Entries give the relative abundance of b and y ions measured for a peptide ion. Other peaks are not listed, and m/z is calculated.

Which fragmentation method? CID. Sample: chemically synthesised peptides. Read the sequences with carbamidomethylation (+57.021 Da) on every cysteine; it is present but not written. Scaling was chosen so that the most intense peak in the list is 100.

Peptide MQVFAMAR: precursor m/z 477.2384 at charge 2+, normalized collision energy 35
694.37 <100> [y6] | 260.11 <58> [b2] | 595.30 <54> [y5]
359.17 <31> [b3] | 448.23 <14> [y4] | 377.20 <8> [y3]
411.72 <7> [y7 2+] | 822.43 <6> [y7] | 506.24 <4> [b4]
577.28 <4> [b5] | 246.16 <3> [y2] | 708.32 <2> [b6]
175.12 <2> [y1] | 779.36 <2> [b7] | 347.69 <1> [y6 2+]
298.15 <1> [y5 2+]

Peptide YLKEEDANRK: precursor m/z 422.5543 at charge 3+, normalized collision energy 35
495.25 <100> [y8 2+] | 244.65 <65> [y4 2+] | 551.80 <38> [y9 2+]
778.36 <28> [b6] | 405.25 <26> [b3] | 417.26 <14> [y3]
277.15 <14> [b2] | 302.16 <14> [y5 2+] | 366.69 <10> [y6 2+]
488.29 <8> [y4] | 431.21 <6> [y7 2+] | 534.29 <6> [b4]
861.41 <5> [y7] | 303.21 <5> [y2] | 603.32 <4> [y5]
663.33 <3> [b5] | 482.22 <2> [b8 2+] | 209.13 <1> [y3 2+]
849.40 <1> [b7] | 147.11 <1> [y1] | 732.36 <1> [y6]

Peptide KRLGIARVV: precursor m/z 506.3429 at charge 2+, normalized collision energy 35
398.27 <100> [b7 2+] | 398.29 <100> [b3] | 727.48 <90> [y7]
442.30 <73> [y8 2+] | 614.40 <28> [y6] | 447.80 <26> [b8 2+]
285.20 <23> [b2] | 639.43 <11> [b6] | 444.29 <8> [y4]
568.39 <7> [b5] | 217.15 <5> [y2] | 557.38 <4> [y5]
373.26 <4> [y3] | 455.31 <3> [b4] | 320.22 <3> [b6 2+]
894.60 <3> [b8] | 364.24 <2> [y7 2+] | 795.53 <2> [b7]
228.16 <2> [b4 2+] | 883.58 <1> [y8] | 279.19 <1> [y5 2+]

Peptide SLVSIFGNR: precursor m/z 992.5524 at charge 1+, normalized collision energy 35
493.25 <100> [y4] | 693.37 <88> [y6] | 606.34 <79> [y5]
792.44 <52> [y7] | 387.22 <50> [b4] | 346.18 <40> [y3]
647.38 <30> [b6] | 500.31 <29> [b5] | 905.52 <23> [y8]
300.19 <18> [b3] | 818.44 <18> [b8] | 704.40 <15> [b7]
289.16 <6> [y2]

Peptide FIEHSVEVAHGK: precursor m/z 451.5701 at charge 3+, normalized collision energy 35
546.78 <100> [y10 2+] | 603.32 <28> [y11 2+] | 511.30 <23> [y5]
640.34 <23> [y6] | 412.23 <19> [y4] | 603.80 <19> [b11 2+]
482.25 <18> [y9 2+] | 261.16 <16> [b2] | 421.71 <11> [b7 2+]
413.72 <8> [y8 2+] | 341.19 <8> [y3] | 256.15 <8> [y5 2+]
842.40 <8> [b7] | 826.44 <7> [y8] | 713.36 <5> [b6]
357.18 <4> [b6 2+] | 320.67 <4> [y6 2+] | 614.29 <4> [b5]
204.13 <4> [y2] | 471.24 <4> [b8 2+] | 527.26 <3> [b4]
575.29 <3> [b10 2+] | 739.41 <3> [y7] | 370.21 <2> [y7 2+]
307.65 <2> [b5 2+] | 390.20 <2> [b3] | 206.62 <2> [y4 2+]
506.76 <1> [b9 2+] | 941.47 <1> [b8] | 171.10 <1> [y3 2+]
147.11 <1> [y1] | 1012.51 <1> [b9] | 264.13 <1> [b4 2+]
963.50 <1> [y9]

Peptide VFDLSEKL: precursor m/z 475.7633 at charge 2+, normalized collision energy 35
704.38 <100> [y6] | 247.14 <26> [b2] | 362.17 <21> [b3]
589.36 <15> [y5] | 819.42 <12> [b7] | 851.45 <12> [y7]
691.33 <7> [b6] | 260.20 <7> [y2] | 410.22 <5> [b7 2+]
389.24 <4> [y3] | 426.23 <3> [y7 2+] | 562.29 <2> [b5]
352.69 <1> [y6 2+]